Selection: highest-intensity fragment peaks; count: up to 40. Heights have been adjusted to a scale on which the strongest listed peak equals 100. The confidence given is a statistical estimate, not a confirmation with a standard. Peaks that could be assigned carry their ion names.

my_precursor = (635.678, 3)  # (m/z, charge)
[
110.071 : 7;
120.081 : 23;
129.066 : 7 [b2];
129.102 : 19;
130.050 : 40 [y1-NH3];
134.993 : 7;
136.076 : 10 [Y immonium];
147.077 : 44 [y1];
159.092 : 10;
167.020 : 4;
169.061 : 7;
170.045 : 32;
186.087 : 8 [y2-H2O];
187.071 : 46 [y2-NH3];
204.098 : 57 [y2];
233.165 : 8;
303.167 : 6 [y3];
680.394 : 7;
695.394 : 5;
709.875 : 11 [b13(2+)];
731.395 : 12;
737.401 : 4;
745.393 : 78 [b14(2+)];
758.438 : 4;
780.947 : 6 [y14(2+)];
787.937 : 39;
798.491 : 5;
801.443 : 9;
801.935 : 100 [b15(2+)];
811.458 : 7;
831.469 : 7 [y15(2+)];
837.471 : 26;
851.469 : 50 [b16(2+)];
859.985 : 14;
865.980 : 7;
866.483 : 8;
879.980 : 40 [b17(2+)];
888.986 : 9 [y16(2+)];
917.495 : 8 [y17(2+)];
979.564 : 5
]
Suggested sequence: AGDTSGDYRRLLLAIVGQ
Est. probability: 99%
Monoisotopic mass: 1904.0116 Da | Cleavages seen: 9 of 17 | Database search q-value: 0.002 | Protein: Annexin A7 (ANXA7, P20073) | Residues whose order the peaks leave open: S5-L13

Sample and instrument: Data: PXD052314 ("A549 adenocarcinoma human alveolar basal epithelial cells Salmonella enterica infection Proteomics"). Species listed for the study: Escherichia coli and Homo sapiens. There was no protease digestion in this experiment. The instrument in this experiment was Orbitrap Exploris 480; ions were fragmented by HCD.